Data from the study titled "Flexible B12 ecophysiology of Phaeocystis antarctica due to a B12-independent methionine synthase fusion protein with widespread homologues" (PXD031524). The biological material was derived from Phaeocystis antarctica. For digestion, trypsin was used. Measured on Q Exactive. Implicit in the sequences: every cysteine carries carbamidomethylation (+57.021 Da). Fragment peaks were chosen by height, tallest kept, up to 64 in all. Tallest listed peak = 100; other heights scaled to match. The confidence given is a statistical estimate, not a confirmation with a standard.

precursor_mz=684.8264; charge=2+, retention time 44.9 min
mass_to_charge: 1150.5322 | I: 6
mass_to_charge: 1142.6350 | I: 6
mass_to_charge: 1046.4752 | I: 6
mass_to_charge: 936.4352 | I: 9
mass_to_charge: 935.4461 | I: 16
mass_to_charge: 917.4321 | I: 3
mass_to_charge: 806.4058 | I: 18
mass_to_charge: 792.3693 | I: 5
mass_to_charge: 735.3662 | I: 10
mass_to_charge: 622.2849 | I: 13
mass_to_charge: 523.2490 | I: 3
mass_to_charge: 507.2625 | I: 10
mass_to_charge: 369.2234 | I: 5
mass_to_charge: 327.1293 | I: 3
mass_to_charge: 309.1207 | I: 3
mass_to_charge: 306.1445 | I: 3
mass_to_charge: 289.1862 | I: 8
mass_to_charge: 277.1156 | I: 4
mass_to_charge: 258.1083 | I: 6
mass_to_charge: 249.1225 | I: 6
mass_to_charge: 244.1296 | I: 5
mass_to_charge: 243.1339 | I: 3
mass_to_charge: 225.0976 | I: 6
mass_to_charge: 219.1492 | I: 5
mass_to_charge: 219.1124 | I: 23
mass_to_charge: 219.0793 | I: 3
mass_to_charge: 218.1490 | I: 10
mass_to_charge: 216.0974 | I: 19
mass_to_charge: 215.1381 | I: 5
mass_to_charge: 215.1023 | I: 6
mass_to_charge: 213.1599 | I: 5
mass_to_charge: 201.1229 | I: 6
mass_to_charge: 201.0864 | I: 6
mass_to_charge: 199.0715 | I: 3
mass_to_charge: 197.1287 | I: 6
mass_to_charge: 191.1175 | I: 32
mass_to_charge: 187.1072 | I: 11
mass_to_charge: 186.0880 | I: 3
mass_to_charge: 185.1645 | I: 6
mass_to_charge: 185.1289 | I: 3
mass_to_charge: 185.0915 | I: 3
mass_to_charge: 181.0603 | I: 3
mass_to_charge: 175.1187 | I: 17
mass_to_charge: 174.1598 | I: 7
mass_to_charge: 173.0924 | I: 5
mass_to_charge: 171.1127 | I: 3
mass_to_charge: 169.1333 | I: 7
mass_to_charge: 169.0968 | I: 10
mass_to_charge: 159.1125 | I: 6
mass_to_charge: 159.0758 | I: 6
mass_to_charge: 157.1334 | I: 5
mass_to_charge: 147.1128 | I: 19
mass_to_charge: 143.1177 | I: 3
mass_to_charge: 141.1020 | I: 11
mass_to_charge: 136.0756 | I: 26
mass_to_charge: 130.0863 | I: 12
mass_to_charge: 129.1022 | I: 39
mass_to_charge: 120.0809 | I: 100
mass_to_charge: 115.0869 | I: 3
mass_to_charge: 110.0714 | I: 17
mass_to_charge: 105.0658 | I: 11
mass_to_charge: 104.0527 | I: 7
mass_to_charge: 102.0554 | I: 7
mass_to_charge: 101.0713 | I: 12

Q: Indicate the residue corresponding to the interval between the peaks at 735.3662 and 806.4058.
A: A gap of 71.0396 fits alanine (A), residue mass 71.0371.

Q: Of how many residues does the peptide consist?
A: 13 residues.

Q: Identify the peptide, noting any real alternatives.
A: FASQEALDSMAAK
How sure: 99%
Lower-ranked matches: none

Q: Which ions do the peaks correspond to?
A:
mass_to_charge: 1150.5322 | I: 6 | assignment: y11
mass_to_charge: 1142.6350 | I: 6 | assignment: ?
mass_to_charge: 1046.4752 | I: 6 | assignment: y10-17
mass_to_charge: 936.4352 | I: 9 | assignment: ?
mass_to_charge: 935.4461 | I: 16 | assignment: y9
mass_to_charge: 917.4321 | I: 3 | assignment: y9-18
mass_to_charge: 806.4058 | I: 18 | assignment: y8
mass_to_charge: 792.3693 | I: 5 | assignment: ?
mass_to_charge: 735.3662 | I: 10 | assignment: y7
mass_to_charge: 622.2849 | I: 13 | assignment: y6
mass_to_charge: 523.2490 | I: 3 | assignment: y10-18(2+)
mass_to_charge: 507.2625 | I: 10 | assignment: y5
mass_to_charge: 369.2234 | I: 5 | assignment: ?
mass_to_charge: 327.1293 | I: 3 | assignment: ?
mass_to_charge: 309.1207 | I: 3 | assignment: ?
mass_to_charge: 306.1445 | I: 3 | assignment: b3
mass_to_charge: 289.1862 | I: 8 | assignment: y3
mass_to_charge: 277.1156 | I: 4 | assignment: ?
mass_to_charge: 258.1083 | I: 6 | assignment: internal QE
mass_to_charge: 249.1225 | I: 6 | assignment: ?
mass_to_charge: 244.1296 | I: 5 | assignment: ?
mass_to_charge: 243.1339 | I: 3 | assignment: ?
mass_to_charge: 225.0976 | I: 6 | assignment: ?
mass_to_charge: 219.1492 | I: 5 | assignment: ?
mass_to_charge: 219.1124 | I: 23 | assignment: b2
mass_to_charge: 219.0793 | I: 3 | assignment: internal SM
mass_to_charge: 218.1490 | I: 10 | assignment: y2
mass_to_charge: 216.0974 | I: 19 | assignment: internal SQ
mass_to_charge: 215.1381 | I: 5 | assignment: ?
mass_to_charge: 215.1023 | I: 6 | assignment: ?
mass_to_charge: 213.1599 | I: 5 | assignment: ?
mass_to_charge: 201.1229 | I: 6 | assignment: y2-17
mass_to_charge: 201.0864 | I: 6 | assignment: internal EA
mass_to_charge: 199.0715 | I: 3 | assignment: ?
mass_to_charge: 197.1287 | I: 6 | assignment: ?
mass_to_charge: 191.1175 | I: 32 | assignment: a2
mass_to_charge: 187.1072 | I: 11 | assignment: ?
mass_to_charge: 186.0880 | I: 3 | assignment: ?
mass_to_charge: 185.1645 | I: 6 | assignment: ?
mass_to_charge: 185.1289 | I: 3 | assignment: internal AL
mass_to_charge: 185.0915 | I: 3 | assignment: ?
mass_to_charge: 181.0603 | I: 3 | assignment: ?
mass_to_charge: 175.1187 | I: 17 | assignment: ?
mass_to_charge: 174.1598 | I: 7 | assignment: ?
mass_to_charge: 173.0924 | I: 5 | assignment: internal EA-28
mass_to_charge: 171.1127 | I: 3 | assignment: ?
mass_to_charge: 169.1333 | I: 7 | assignment: ?
mass_to_charge: 169.0968 | I: 10 | assignment: ?
mass_to_charge: 159.1125 | I: 6 | assignment: ?
mass_to_charge: 159.0758 | I: 6 | assignment: internal AS
mass_to_charge: 157.1334 | I: 5 | assignment: internal AL-28
mass_to_charge: 147.1128 | I: 19 | assignment: y1
mass_to_charge: 143.1177 | I: 3 | assignment: ?
mass_to_charge: 141.1020 | I: 11 | assignment: ?
mass_to_charge: 136.0756 | I: 26 | assignment: ?
mass_to_charge: 130.0863 | I: 12 | assignment: y1-17
mass_to_charge: 129.1022 | I: 39 | assignment: y1-18
mass_to_charge: 120.0809 | I: 100 | assignment: Imm-F
mass_to_charge: 115.0869 | I: 3 | assignment: ?
mass_to_charge: 110.0714 | I: 17 | assignment: ?
mass_to_charge: 105.0658 | I: 11 | assignment: ?
mass_to_charge: 104.0527 | I: 7 | assignment: Imm-M
mass_to_charge: 102.0554 | I: 7 | assignment: Imm-E
mass_to_charge: 101.0713 | I: 12 | assignment: Imm-Q

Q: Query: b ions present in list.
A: b2 and b3.

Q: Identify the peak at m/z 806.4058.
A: m/z 806.4058: y8, the last 8 residues (ALDSMAAK), charge 1+.